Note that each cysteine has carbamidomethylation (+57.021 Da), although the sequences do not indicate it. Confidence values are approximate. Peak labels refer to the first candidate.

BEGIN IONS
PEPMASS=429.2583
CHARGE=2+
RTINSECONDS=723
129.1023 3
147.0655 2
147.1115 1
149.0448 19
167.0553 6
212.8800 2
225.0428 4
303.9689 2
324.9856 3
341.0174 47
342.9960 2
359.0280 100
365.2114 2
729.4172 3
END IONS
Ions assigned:
ion	m/z
y1-H2O	129.1023
y1	147.1115
y6^2	365.2114
y6	729.4172
Proposed peptide: KPVKEEK - good, 90%
PTMs: none | Chemical formula: C38H68N10O12 | Calculated monoisotopic mass: 856.5018 Da | Precursor error: +0.3 ppm | Intensity explained: 5% | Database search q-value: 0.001 | Measured neutral mass: 856.502 Da | Stretches of unproven order: P2-E6

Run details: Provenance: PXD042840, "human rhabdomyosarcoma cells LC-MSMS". Sample organism: Homo sapiens. The sample: strain: RD cell line; EV-A71 strain H; material: cells; medium: DMEM with 2% FBS; treatment: EV-A71 infection + vehicle (PBS); dose: MOI 0.01; time: 24 h. The proteins had been digested by trypsin. Precursors were fragmented using HCD; instrument: Q Exactive HF.